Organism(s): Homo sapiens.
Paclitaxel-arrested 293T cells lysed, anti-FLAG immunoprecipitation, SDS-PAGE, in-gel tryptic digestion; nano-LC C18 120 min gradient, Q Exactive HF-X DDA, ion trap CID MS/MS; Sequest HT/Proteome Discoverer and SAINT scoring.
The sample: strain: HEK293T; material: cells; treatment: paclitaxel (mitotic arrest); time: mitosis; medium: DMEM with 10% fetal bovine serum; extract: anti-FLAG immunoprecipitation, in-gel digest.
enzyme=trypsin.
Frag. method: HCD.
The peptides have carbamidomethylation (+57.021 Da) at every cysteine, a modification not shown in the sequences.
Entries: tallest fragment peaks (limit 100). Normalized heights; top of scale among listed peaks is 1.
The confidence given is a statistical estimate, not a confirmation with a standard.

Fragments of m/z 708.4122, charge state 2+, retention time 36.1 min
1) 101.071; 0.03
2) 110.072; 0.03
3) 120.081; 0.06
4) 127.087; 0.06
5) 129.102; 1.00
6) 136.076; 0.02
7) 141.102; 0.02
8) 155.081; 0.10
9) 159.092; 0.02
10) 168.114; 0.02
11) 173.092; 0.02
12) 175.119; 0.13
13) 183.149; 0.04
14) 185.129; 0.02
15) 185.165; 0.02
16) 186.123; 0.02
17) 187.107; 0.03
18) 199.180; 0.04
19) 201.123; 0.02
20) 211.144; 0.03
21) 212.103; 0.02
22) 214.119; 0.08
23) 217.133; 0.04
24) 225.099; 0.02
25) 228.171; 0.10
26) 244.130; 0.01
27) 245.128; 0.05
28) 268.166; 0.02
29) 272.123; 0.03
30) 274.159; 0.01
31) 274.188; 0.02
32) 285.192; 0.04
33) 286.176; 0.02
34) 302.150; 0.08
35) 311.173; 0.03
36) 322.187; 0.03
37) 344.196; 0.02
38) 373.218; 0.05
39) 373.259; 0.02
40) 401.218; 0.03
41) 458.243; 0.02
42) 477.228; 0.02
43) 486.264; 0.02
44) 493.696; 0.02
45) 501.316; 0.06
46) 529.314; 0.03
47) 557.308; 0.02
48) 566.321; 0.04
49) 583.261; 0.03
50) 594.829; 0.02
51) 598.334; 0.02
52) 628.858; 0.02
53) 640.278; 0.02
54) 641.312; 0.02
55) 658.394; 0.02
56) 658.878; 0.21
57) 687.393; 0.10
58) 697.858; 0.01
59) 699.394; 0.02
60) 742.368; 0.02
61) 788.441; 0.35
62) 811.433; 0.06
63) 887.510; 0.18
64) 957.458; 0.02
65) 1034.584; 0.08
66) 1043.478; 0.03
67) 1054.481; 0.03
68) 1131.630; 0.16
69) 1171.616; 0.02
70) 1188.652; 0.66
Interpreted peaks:
175.119 → y1
274.188 → y2
373.259 → y3
501.316 → y4
687.393 → y5
788.441 → y6
887.510 → y7
1034.584 → y8
1131.630 → y9
566.321 → y9^2
1188.652 → y10
594.829 → y10^2
658.878 → y11^2
228.171 → b2
285.192 → b3
529.314 → b5
1171.616 → y10-17
211.144 → b2-17
268.166 → b3-17
127.087 → int GP-28
155.081 → int GP
186.123 → int KG
201.123 → int VT
217.133 → int PF-28
245.128 → int PF
302.150 → int GPF
344.196 → int PFV
401.218 → int GPFV
101.071 → imm(Q)
120.081 → imm(F)
159.092 → imm(W)
Putative IDs:
1. VKGPFVTWQVVR (confident, 99%)
Formula: C68H106N18O15
Error: +0.9 ppm
Bonds covered: 11 of 11
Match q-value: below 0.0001
Organism: Homo sapiens
Order not shown by the fragments: none